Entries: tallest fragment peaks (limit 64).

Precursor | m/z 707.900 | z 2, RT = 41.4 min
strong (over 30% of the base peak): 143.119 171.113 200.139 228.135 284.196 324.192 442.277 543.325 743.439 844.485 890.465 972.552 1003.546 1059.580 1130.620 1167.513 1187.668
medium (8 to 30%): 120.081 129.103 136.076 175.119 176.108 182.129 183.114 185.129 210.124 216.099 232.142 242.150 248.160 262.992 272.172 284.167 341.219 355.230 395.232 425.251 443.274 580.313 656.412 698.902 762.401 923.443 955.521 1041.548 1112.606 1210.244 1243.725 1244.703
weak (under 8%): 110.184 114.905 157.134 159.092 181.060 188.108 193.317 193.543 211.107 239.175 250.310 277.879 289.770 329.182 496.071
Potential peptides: {"AVLASQTSLTPLGR isolated at M+1": "90%"}
PTMs: none
Elemental formula: C61H108N18O20
Monoisotopic mass: 1412.7987 Da
Explained intensity: 57%
Protein's organism: Homo sapiens
Neutral mass: 1413.785 Da (M+1 peak)
Order not fixed by the main ion series: A1-V2, S5-Q6, P11-L12
Fragment assignments: 1059.580: y10 | 442.277: y4 | 844.485: y8 | 284.196: b3 | 743.439: y7 | 171.113: b2 | 1130.620: y11 | 543.325: y5 | 143.119: a2 | 972.552: b10 | 175.119: y1 | 216.099: SQ internal | 656.412: y6 | 232.142: y2 | 955.521: b10-NH3 | 1112.606: y11-H2O | 1243.725: y12 | 698.902: prec-NH3^2 | 185.129: LA internal | 355.230: b4 | 425.251: y4-NH3 | 157.134: LA-CO internal

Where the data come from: The sample is from Homo sapiens. Proteins were cut into peptides with trypsin. Fragmentation was carried out by HCD.